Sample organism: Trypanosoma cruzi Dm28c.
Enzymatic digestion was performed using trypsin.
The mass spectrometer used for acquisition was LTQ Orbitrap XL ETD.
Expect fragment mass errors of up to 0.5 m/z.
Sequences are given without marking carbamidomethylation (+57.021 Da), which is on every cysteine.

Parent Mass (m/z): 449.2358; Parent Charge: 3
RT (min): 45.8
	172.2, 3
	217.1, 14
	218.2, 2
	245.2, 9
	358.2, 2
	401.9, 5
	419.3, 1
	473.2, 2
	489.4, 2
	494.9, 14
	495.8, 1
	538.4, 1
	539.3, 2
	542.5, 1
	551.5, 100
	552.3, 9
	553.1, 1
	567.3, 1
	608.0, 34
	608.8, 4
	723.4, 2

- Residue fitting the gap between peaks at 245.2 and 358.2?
  The difference is 113.0, which corresponds to leucine or isoleucine (L/I), residue mass 113.1.

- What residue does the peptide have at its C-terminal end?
  Lysine, written K.

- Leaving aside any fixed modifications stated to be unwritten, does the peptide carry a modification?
  No modifications to list.

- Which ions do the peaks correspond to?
  401.9 [y6^2+]; 494.9 [y8^2+ +DA]; 551.5 [y9^2+ +L]; 608.0 [y10^2+ +L]; 245.2 [b2 +ML]; 358.2 [b3 +L]; 217.1 [a2]

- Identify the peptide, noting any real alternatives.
  MLLDAPTDRWK (0.99)

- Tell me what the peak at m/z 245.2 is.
  That peak, m/z 245.2, is b2: the first 2 residues (ML), charge 1+.

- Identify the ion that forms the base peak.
  For m/z 551.5, the assignment is y9^2+: the last 9 residues (LDAPTDRWK), charge 2+.

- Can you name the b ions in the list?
  b2 and b3.